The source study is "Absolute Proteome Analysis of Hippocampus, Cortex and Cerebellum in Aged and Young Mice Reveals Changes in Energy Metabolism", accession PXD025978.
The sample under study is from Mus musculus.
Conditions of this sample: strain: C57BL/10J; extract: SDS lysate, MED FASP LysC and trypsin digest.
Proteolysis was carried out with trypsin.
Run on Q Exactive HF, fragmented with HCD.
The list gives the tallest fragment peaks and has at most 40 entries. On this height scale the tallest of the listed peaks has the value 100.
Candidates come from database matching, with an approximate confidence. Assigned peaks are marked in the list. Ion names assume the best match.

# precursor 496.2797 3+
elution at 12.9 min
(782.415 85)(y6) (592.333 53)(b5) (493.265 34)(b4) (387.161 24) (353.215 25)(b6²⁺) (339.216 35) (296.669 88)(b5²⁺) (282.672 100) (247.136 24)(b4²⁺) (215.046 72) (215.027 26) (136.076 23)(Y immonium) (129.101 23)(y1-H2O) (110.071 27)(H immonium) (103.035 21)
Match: HRAQVIYTRNTK 90%
Modified residues: none
Chemical formula: C64H107N23O18
Calculated mass: 1485.8164 Da
Bonds covered: 3 of 11
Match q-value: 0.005
Organism: Mus musculus